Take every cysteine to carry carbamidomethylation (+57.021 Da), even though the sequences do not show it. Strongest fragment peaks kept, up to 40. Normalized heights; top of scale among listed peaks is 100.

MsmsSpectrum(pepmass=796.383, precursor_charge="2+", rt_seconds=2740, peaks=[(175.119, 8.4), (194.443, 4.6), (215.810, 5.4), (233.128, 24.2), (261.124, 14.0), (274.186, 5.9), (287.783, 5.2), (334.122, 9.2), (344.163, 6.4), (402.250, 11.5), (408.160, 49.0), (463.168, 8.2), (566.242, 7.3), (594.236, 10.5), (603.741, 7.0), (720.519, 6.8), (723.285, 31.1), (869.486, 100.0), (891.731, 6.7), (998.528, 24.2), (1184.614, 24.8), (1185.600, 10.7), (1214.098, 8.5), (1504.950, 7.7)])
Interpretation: PYM[Oxidation]WEPQELGAVR (99%)
Modified residues: oxidation on M3 | Molecular formula: C72H106N18O21S | Share of listed intensity explained: 84% | Bond coverage: 7 of 12 | Residues the ladder does not order: P1-Y2, P6-L9, G10-A11
Fragment annotation:
y1+	175.119
y2+	274.186
y4+	402.250
y8+	869.486
y9+	998.528
y10+	1184.614
b2+	261.124
b3+	408.160
b4+	594.236
b5+	723.285
b3-CH4SO+	344.163
a2+	233.128
a4+	566.242
int M[Oxidation]W	334.122
int M[Oxidation]WE	463.168

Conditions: The sample derives from Homo sapiens. Fragment ions were generated by HCD.